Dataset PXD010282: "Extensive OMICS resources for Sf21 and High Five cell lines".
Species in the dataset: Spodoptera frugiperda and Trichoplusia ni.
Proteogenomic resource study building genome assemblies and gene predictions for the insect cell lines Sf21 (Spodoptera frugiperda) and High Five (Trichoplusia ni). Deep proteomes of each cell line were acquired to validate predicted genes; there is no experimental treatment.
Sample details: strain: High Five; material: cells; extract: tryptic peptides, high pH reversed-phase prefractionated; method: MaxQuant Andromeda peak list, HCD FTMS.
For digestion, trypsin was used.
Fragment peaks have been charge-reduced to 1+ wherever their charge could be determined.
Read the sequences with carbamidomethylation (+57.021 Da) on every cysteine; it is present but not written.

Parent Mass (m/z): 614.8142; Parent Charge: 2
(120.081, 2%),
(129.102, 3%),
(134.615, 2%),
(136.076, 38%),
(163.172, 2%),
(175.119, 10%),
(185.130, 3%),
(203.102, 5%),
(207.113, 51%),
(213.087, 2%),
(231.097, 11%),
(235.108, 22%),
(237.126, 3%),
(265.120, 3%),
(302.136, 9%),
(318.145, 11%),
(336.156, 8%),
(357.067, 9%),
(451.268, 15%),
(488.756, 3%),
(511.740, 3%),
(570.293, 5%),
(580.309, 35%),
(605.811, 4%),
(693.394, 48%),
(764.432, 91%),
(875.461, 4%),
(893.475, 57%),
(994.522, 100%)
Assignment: AYTEAIEYLR
Assignment confidence: very high, 99%
Molecular formula: C56H85N13O18
Monoisotopic mass: 1227.6136 Da
Intensity explained: 96%
Bond coverage: 7 of 9
Cleavage: one end was not made by the enzyme
Matched peaks: 136.076 Y immonium | 175.119 y1 | 185.130 AI internal | 203.102 TE-CO internal | 207.113 a2 | 213.087 TE-H2O internal | 231.097 TE internal | 235.108 b2 | 237.126 YT-CO internal | 265.120 YT internal | 302.136 TEA internal | 318.145 b3-H2O | 336.156 b3 | 451.268 y3 | 488.756 y8-H2O^2+ | 570.293 y9-H2O^2+ | 580.309 y4 | 605.811 precursor-H2O^2+ | 693.394 y5 | 764.432 y6 | 875.461 y7-H2O | 893.475 y7 | 994.522 y8